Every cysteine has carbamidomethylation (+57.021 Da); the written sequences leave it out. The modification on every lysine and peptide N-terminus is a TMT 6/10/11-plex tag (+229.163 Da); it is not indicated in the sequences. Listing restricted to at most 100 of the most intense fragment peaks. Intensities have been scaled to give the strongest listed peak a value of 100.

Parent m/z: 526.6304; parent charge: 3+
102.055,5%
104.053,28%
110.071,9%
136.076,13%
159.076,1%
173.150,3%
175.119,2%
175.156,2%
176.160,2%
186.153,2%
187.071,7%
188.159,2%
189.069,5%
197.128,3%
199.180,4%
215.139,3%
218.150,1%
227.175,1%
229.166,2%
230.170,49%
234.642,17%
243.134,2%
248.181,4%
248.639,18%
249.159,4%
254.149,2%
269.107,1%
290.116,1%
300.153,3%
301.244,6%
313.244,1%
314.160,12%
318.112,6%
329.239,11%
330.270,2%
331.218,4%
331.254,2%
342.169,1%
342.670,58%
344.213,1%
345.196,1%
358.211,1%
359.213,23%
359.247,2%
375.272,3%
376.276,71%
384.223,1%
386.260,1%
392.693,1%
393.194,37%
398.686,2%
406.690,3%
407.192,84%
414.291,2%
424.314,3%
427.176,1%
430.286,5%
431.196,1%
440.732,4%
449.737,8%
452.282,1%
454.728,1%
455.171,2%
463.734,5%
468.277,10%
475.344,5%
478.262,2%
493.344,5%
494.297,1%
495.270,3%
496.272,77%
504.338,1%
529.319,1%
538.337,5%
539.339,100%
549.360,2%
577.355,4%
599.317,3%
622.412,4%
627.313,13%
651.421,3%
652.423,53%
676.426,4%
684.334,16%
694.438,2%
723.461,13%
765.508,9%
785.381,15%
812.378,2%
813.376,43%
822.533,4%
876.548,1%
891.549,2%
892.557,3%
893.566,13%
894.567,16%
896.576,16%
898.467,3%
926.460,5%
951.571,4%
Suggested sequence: EHMGEILYK
Conf.: 0.99
Modifications: only the fixed ones; Monoisotopic mass: 1576.8689 Da; Precursor mass error: +0.3 ppm; Backbone bonds with an ion: 8 of 8; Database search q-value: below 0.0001; From protein: V-type proton ATPase catalytic subunit A (Atp6v1a, A0A1W2Q641); Residues: 618-626; Taxon: Rattus norvegicus
Marked peaks: {"102.055": "imm. E", "104.053": "imm. M", "110.071": "imm. H", "136.076": "imm. Y", "159.076": "internal GE-28", "187.071": "internal GE", "189.069": "internal MG", "199.180": "internal IL-28", "215.139": "internal EI-28", "227.175": "internal IL", "230.170": "intact tag", "243.134": "internal EI", "248.639": "b2^2+", "269.107": "internal HM", "300.153": "internal GEI", "314.160": "b3^2+", "318.112": "internal MGE", "331.218": "a1", "342.670": "b4^2+", "359.213": "b1", "359.247": "y1-17", "376.276": "y1", "407.192": "b5^2+", "431.196": "internal MGEI", "454.728": "b6-18^2+", "455.171": "internal HMGE", "463.734": "b6^2+", "468.277": "a2", "478.262": "b2-18", "496.272": "b2", "539.339": "y2", "599.317": "a3", "627.313": "b3", "652.423": "y3", "684.334": "b4", "765.508": "y4", "785.381": "a5", "813.376": "b5", "898.467": "a6", "926.460": "b6", "951.571": "y6"}

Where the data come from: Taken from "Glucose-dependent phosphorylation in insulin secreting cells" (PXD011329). Source species: Rattus norvegicus. Experimental condition: strain: INS-1E; material: cell lysate; medium: Krebs-Ringer bicarbonate HEPES buffer; multiplexed conditions: high glucose 16.7 mM and low glucose 2.5 mM at 5, 30 and 60 min. Digestion protease: trypsin. The mass spectrometer used for acquisition was LTQ Orbitrap Elite.